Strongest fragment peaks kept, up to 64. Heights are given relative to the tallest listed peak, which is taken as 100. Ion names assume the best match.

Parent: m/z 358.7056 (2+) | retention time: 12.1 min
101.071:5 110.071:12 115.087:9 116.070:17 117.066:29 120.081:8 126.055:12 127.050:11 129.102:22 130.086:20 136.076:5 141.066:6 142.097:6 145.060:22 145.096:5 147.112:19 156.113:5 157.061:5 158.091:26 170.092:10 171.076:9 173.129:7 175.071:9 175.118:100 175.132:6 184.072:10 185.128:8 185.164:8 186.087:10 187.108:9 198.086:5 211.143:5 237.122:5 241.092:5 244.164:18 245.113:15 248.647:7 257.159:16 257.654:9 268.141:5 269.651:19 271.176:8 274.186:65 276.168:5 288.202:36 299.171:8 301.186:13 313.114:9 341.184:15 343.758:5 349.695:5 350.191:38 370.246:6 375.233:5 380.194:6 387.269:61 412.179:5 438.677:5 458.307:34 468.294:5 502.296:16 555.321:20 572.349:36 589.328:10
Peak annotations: 175.118 y1 | 274.186 y2 | 387.269 y3 | 458.307 y4 | 572.349 y5 | 145.060 b2 | 158.091 y1-NH3 | 257.159 y2-NH3 | 370.246 y3-NH3 | 555.321 y5-NH3 | 127.050 b2-H2O | 241.092 b3-H2O | 313.114 b4-NH3 | 117.066 a2 | 349.695 parent-H2O++ | 350.191 parent-NH3++ | 185.128 internal-AL | 186.087 internal-NA | 299.171 internal-NAL
Top hit: GSNALVR [fairly confident]
Modified residues: none | Chemical formula: C29H53N11O10 | Matched intensity: 53% | Backbone bonds with an ion: 5 of 6 | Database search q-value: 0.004 | Protein: glutamate-5-semialdehyde dehydrogenase (DASC09_014150, A0AAV5QGM7) | Residues: 203-209 | Neutral mass: 715.397 Da | Order taken from the database: G1-S2

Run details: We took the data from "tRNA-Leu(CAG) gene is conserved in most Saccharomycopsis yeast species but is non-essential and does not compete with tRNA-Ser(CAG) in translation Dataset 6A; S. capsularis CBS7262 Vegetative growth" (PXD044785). Derived from Saccharomycopsis capsularis. Sample details: strain: CBS7262; material: cells; time: vegetative growth, 3 days; medium: YPD agar. Proteins were digested with trypsin. Measured on Q Exactive (HCD).